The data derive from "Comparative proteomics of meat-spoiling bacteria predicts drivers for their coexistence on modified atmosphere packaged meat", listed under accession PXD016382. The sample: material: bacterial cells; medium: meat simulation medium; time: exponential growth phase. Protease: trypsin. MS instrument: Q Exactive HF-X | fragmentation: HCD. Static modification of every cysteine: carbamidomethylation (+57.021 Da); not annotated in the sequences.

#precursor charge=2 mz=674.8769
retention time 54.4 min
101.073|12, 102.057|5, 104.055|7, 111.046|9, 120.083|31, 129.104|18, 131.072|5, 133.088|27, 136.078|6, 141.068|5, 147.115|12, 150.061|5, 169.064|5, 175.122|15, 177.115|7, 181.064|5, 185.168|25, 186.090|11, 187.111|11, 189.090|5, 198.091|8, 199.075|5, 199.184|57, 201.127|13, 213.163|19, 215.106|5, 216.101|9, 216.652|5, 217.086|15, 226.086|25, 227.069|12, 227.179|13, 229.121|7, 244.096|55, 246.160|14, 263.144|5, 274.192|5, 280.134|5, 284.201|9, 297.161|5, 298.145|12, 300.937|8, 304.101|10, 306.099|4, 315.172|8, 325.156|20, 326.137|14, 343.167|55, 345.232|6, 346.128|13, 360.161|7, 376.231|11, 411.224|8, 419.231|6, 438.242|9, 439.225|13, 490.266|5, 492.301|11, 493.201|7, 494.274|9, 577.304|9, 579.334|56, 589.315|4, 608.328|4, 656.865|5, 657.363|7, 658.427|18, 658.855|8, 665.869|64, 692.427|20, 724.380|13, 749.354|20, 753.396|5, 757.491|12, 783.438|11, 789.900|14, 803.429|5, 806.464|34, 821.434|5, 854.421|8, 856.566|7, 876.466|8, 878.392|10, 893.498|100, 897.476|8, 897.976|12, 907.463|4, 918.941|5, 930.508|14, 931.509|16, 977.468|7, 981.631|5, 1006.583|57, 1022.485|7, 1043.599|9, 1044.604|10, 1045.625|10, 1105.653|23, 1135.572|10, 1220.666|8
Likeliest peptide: QDVLSNISFVAR
Conf.: 0.99
Monoisotopic mass: 1347.7147 Da
Share of listed intensity explained: 52%
Cleavages seen: 9 of 11
Protein match: ABC transporter ATP-binding protein (exp, A0A1D2LNV4)
Stretches of unproven order: Q1-D2, N6-I7
Fragment assignments:
y1 175.122
y2 246.160
y3 345.232
y4 492.301
y5 579.334
y7 806.464
y8 893.498
y9 1006.583
y10 1105.653
b2 244.096
b3 343.167
y8-NH3 876.466
b2-H2O 226.086
b2-NH3 227.069
b3-H2O 325.156
b3-NH3 326.137
b4-H2O 438.242
b4-NH3 439.225
b7-NH3 753.396
a1 101.073
a2 216.101
a3 315.172
precursor-H2O^2+ 665.869
VL-CO internal 185.168
DV-CO internal 187.111
LS internal 201.127
VL internal 213.163
DV internal 215.106
imm F 120.083